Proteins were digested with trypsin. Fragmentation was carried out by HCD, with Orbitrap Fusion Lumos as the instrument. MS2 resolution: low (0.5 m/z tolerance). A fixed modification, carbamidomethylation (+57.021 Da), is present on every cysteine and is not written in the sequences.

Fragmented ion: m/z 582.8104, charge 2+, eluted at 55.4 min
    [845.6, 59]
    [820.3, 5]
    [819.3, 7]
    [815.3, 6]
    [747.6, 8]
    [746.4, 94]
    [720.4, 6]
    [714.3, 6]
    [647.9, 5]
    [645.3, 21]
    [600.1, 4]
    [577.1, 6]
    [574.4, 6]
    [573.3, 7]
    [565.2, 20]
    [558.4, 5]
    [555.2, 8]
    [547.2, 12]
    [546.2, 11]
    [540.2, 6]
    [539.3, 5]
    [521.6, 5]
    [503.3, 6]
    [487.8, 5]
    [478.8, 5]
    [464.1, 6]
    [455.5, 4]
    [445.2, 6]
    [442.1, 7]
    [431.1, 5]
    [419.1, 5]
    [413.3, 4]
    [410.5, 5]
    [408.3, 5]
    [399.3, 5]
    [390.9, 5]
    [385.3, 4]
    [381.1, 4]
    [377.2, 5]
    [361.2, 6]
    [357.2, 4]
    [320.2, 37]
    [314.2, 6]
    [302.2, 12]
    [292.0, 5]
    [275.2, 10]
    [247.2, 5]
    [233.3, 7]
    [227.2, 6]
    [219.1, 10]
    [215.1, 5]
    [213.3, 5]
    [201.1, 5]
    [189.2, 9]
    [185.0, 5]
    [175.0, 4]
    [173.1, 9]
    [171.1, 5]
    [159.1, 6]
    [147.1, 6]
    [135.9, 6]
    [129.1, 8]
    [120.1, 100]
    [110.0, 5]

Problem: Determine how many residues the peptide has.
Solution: The peptide is 11 residues long.

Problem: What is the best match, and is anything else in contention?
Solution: FVVDGVEVSIT (confidence 0.99)

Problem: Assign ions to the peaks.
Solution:
215.1  y2-H2O
219.1  a2
233.3  y2
247.2  b2
302.2  y3-H2O
320.2  y3
419.1  y4
746.4  b7
747.6  b7 13C
845.6  b8

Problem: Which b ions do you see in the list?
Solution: b2, b7 and b8.

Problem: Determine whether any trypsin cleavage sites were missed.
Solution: Zero.

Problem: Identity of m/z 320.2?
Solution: At m/z 320.2: y3, corresponding to the last 3 residues (SIT), charge 1+.